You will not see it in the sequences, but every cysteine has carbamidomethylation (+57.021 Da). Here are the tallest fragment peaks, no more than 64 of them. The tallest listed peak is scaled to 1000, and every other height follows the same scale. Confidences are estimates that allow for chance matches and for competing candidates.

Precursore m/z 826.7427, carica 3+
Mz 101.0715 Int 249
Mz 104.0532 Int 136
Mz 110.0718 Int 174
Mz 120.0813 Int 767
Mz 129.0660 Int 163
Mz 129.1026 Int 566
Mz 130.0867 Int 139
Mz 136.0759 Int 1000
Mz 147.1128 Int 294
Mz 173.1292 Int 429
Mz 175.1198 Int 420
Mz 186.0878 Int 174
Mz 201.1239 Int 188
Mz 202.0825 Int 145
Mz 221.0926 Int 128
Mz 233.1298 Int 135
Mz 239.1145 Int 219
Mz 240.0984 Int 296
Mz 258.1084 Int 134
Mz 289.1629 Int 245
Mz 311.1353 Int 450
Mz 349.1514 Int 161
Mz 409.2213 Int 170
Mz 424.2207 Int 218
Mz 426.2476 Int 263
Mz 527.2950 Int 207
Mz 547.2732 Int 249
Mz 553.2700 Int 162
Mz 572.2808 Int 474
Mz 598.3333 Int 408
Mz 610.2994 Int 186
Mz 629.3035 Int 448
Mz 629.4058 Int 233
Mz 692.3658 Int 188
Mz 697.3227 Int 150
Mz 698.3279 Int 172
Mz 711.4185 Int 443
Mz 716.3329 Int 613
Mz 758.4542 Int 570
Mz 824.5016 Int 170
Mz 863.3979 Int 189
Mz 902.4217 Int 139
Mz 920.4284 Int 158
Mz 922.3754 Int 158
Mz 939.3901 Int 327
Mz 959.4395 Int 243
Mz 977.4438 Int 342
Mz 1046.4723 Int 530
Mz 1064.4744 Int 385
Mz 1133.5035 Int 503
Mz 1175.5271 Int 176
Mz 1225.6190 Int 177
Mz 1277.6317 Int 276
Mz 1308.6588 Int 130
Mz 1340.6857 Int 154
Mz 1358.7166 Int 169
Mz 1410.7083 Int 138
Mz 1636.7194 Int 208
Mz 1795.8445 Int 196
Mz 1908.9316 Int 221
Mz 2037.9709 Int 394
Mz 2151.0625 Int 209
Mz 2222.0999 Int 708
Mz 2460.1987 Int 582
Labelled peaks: 101.07 = a1, 136.08 = imm(Y), 175.12 = y1, 239.11 = b2-H2O, 240.10 = b2-NH3, 311.14 = b3-NH3, 409.22 = y4-NH3, 424.22 = b4-NH3, 426.25 = y4, 527.30 = y5, 553.27 = b5-NH3, 598.33 = y6, 711.42 = y7, 824.50 = y8, 1046.47 = b9-NH3, 1175.53 = b10-NH3, 1636.72 = b14-H2O, 1795.84 = y16, 1908.93 = y17, 2037.97 = y18, 2151.06 = y19, 2222.10 = y20
Peptide call: QQAIELTQEEPYSDIIATPGPR + a sodium ion in place of a proton (+21.982 Da) (site open), 0.90
From protein: Double-strand-break repair protein rad21 homolog (RAD21, O60216)
Taxon: Homo sapiens
Neutral mass: 2477.206 Da

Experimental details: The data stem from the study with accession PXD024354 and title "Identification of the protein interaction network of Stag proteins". The specimen is from Homo sapiens. Sample conditions: strain: HCT116 RAD21-mAID-mClover OsTIR1; material: chromatin-bound protein immunoprecipitate. The protease used was trypsin. Data were collected on Q Exactive. Multiply charged fragments may be listed at their singly charged m/z, since the data were charge-deconvoluted.